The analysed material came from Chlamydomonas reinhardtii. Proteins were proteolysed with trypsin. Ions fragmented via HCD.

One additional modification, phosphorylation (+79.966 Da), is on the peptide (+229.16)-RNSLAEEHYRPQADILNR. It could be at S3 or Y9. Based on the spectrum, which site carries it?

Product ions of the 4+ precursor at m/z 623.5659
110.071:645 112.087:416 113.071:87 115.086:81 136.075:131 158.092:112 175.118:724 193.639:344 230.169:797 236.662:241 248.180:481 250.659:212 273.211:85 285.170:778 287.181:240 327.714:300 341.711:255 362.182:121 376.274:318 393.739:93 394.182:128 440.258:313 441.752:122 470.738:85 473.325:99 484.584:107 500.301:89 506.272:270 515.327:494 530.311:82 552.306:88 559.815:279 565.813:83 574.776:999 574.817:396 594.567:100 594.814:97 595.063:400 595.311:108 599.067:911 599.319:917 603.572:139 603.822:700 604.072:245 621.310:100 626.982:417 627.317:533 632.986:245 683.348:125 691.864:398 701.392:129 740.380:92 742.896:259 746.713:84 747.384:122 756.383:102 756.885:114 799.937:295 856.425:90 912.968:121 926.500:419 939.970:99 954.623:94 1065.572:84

A fit to y(11)++ at 691.864, y(12)++ at 756.383 and y(15)++ at 912.968 is obtained with S3 and not with Y9. It sits on S3: (+229.16)-RNS(+79.97)LAEEHYRPQADILNR.

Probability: 99%
Ion assignments: 175.118 y(1), 515.327 y(4), 701.392 y(6), 926.500 y(8), 691.864 y(11)++, 756.383 y(12)++, 856.425 y(14)++, 912.968 y(15)++, 193.639 b(1)++, 250.659 b(2)++, 158.092 y(1)-NH3, 1065.572 y(9)-NH3, 683.348 y(11)-NH3++, 747.384 y(12)-H2O++, 285.170 b(3)-H3PO4++, 341.711 b(4)-H3PO4++, 441.752 b(6)-H3PO4++, 506.272 b(7)-H3PO4++, 939.970 b(14)-H3PO4++, 599.067 prec-H3PO4++++, 110.071 H immonium, 112.087 R-NH3 immonium, 136.075 Y immonium, 230.169 tag ion, 599.319 prec-H3PO4++++ isotope, 756.885 y(12)++ isotope